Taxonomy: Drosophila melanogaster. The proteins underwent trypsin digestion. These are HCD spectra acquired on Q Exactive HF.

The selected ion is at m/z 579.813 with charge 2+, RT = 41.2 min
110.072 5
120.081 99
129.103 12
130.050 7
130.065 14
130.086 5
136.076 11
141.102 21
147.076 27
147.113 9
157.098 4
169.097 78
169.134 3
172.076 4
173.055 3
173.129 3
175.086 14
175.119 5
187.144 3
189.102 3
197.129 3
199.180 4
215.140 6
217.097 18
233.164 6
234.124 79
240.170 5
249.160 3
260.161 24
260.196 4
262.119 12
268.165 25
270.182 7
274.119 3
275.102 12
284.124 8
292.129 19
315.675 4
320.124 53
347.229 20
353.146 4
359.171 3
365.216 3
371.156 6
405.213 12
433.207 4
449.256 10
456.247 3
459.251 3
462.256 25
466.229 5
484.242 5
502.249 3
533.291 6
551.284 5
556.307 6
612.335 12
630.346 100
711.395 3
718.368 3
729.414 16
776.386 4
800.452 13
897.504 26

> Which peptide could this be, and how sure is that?
NFPAVPAN(+0.98)SLK
Probability: 99%

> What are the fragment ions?
120.08	imm. F
129.10	y1-H2O
130.09	y1-NH3
141.10	PA-CO internal
147.11	y1
169.10	PA internal
169.13	VP-CO internal
197.13	VP internal
234.12	a2
260.20	y2
262.12	b2
268.17	PAV internal
284.12	PAN(+0.98) internal
315.68	y6^2+
347.23	y3
359.17	b3
365.22	PAVP internal
371.16	PAN(+0.98)S internal
449.26	y9^2+
462.26	y4
484.24	PAN(+0.98)SL internal
533.29	y5
551.28	PAVPAN(+0.98) internal
612.34	y6-H2O
630.35	y6
729.41	y7
800.45	y8
897.50	y9

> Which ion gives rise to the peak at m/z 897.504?
That's y9 at m/z 897.504, in other words the last 9 residues (PAVPANSLK), charge 1+.

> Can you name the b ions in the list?
b2 and b3.

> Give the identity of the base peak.
m/z 630.346 represents y6, namely the last 6 residues (PANSLK), charge 1+.